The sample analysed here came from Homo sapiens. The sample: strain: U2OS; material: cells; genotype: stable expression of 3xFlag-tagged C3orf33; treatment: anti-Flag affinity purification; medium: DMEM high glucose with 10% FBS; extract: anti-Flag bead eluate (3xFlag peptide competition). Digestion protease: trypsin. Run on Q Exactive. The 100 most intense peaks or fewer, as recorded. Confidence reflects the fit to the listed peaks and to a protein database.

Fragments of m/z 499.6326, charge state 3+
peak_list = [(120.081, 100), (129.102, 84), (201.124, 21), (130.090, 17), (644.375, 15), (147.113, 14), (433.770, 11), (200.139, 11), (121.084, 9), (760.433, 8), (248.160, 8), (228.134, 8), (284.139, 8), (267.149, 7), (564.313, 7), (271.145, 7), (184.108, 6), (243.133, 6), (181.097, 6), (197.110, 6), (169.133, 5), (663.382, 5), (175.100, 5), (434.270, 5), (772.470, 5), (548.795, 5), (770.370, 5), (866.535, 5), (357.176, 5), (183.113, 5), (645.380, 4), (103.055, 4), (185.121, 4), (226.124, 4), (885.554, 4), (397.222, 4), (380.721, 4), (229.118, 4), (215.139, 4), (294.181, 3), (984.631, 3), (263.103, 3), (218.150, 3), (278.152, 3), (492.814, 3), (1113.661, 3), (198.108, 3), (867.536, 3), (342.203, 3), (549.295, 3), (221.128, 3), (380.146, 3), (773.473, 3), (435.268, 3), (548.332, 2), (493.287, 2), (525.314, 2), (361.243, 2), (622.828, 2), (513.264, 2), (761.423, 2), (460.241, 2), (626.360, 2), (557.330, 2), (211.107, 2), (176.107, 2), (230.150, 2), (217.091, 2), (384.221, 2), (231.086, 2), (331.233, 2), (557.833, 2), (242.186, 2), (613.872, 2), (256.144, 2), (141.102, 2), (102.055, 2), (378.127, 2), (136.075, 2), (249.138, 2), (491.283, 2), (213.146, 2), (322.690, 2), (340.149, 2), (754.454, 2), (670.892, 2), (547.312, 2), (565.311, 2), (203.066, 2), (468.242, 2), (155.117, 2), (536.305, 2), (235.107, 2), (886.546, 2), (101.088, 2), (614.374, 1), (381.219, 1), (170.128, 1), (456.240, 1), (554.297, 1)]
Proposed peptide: [Carbamidomethyl]-VNLEVIKPWITK
Certainty: 85%
Elemental formula: C71H117N17O18
Precursor error: -0.2 ppm
Intensity explained: 33%
Bonds covered: 11 of 11
Assignments: Imm-E = 102.06, a1 = 129.10, y1 = 147.11, y2-H2O = 230.15, y2 = 248.16, y5²⁺ = 322.69, int. LEV = 342.20, int. NLE = 357.18, y3 = 361.24, b3 = 384.22, int. PWI = 397.22, int. NLEV = 456.24, y8²⁺ = 492.81, b4 = 513.26, int. IKPW = 525.31, y4 = 547.31, y9-H2O²⁺ = 548.33, y9²⁺ = 557.33, y9²⁺ 13C = 557.83, y10²⁺ = 613.87, y10²⁺ 13C = 614.37, y5-H2O = 626.36, y5 = 644.38, y5 13C = 645.38, y11²⁺ = 670.89, y6-H2O = 754.45, y6 = 772.47, y6 13C = 773.47, y7 = 885.55, y8 = 984.63, y9 = 1113.66